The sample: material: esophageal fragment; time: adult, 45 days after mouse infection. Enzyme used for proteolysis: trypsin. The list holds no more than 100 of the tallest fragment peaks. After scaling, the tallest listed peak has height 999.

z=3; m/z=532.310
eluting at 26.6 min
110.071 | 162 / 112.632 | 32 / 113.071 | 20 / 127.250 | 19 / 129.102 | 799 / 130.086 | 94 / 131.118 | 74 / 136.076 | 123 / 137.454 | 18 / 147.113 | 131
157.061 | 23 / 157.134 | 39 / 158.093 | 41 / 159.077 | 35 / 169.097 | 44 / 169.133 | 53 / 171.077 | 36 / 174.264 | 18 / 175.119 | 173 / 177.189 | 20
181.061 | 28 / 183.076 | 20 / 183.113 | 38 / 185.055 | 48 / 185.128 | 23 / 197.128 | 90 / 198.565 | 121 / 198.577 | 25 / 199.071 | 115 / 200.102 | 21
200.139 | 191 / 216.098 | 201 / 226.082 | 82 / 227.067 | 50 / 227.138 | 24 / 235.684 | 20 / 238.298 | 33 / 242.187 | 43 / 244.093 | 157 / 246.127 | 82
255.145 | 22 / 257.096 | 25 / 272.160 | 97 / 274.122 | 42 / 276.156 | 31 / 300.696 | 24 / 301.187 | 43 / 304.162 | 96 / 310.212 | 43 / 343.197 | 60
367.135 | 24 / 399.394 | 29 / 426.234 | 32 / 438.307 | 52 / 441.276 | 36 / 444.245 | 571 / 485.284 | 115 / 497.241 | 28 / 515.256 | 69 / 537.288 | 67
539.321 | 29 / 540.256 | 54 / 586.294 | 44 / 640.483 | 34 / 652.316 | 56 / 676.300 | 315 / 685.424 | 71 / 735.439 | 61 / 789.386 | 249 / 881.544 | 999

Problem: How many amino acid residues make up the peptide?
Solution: Number of residues: 15.

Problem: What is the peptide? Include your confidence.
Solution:
#1 NESAIAKPVLKPAEK	confident, 99%

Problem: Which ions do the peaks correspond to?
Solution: y1 +K at 147.113, y2 +E at 276.156, y4 +PA at 444.245, y6 +LK at 685.424, y8 +PV at 881.544, y8^2 at 441.276, b2 +NE at 244.093, y1-H2O at 129.102, y1-NH3 at 130.086, y4-H2O at 426.234, b2-H2O at 226.082, b2-NH3 at 227.067, a2 at 216.098, internal SAI at 272.160, internal PVL at 310.212, internal SAIA at 343.197, internal KPVL at 438.307

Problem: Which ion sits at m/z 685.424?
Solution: The peak at m/z 685.424 is y6: the last 6 residues (LKPAEK), charge 1+.

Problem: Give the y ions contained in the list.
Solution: y1, y2, y4, y6 and y8.